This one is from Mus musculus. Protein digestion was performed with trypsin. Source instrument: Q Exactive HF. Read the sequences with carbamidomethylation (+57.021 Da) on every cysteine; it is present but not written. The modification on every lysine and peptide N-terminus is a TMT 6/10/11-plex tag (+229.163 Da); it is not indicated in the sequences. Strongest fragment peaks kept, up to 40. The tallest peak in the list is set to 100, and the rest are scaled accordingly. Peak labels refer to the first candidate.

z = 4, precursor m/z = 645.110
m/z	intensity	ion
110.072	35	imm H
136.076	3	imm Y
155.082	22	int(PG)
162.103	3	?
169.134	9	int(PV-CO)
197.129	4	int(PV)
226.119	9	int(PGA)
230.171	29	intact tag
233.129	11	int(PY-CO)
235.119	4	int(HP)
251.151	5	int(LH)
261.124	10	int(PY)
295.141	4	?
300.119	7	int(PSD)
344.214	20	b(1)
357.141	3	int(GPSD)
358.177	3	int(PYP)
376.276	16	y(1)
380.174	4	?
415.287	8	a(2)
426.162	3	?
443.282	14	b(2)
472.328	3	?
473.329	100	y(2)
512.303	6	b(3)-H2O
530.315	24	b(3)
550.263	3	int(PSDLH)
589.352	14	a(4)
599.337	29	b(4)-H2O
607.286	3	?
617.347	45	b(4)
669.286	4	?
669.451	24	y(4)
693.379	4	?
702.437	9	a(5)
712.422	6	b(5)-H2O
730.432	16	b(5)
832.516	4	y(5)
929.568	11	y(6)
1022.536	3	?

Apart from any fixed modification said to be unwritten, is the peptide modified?
None.

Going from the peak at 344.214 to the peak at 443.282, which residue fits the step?
With a residue mass of 99.068, valine (V) matches the gap of 99.068.

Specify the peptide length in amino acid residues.
Number of residues: 21.

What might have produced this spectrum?
NVSSLPGASGPSDLHPYPVPK - 99%

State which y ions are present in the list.
y1, y2, y4, y5 and y6.

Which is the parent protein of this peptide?
Proline-rich protein 33 (Prr33, Q8C494), residues 103 to 123.